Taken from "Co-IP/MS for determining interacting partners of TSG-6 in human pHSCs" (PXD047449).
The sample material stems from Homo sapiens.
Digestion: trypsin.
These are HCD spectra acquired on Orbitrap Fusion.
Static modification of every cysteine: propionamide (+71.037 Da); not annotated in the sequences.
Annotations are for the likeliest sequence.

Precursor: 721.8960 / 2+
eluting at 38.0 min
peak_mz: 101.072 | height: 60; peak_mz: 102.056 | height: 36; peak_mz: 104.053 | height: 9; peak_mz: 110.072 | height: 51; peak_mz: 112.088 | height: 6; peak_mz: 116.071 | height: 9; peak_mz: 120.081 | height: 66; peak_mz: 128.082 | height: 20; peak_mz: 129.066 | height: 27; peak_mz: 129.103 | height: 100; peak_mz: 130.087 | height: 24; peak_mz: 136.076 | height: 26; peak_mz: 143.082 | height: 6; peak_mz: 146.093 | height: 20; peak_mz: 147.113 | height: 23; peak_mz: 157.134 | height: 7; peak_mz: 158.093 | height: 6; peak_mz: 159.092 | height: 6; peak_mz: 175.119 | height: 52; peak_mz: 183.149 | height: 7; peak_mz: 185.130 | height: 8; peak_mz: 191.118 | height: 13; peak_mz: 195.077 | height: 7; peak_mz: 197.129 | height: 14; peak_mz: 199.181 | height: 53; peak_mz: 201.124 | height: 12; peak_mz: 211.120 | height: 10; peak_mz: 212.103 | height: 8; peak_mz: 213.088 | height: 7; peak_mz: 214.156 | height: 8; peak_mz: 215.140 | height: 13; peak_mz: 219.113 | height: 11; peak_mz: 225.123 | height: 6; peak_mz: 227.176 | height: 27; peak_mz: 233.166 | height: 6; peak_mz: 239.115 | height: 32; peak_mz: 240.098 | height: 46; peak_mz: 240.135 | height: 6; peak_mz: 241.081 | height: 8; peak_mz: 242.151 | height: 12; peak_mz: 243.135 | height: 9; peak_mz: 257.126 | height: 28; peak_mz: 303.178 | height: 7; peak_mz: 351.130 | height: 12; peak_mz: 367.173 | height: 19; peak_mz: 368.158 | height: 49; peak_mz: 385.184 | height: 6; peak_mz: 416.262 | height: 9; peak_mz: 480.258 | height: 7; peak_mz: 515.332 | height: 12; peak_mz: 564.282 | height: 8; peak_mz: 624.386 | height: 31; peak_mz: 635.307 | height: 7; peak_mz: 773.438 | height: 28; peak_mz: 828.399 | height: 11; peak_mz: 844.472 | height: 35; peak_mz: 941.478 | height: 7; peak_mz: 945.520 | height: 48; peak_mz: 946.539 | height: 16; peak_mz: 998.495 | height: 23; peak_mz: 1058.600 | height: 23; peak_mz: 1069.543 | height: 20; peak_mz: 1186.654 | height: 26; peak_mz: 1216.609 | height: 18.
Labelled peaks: y1 +R (175.119), y2 +Q (303.178), y3 +I (416.262), y4 +V (515.332), b2 +[-17.0265]-QQ (240.098), b3 +Q (368.158), y1-NH3 (158.093), y6-NH3 (773.438), y7-NH3 (844.472), y8-NH3 (945.520), y9-NH3 (1058.600), y10-NH3 (1186.654), b3-NH3 (351.130), b5-H2O (564.282), a2 (212.103), immonium Q (101.072), immonium M (104.053), immonium R-NH3 (112.088)
Likeliest peptide: [-17.0265]-QQQLTAM[+15.9949]KVIQR
Probability correct: 0.50
Other candidates: [-17.0265]-QQQLTAM[+15.9949]KVLQR (prob. 0.50)
The sequence fits with Ile and with Leu.
Measured neutral mass: 1441.777 Da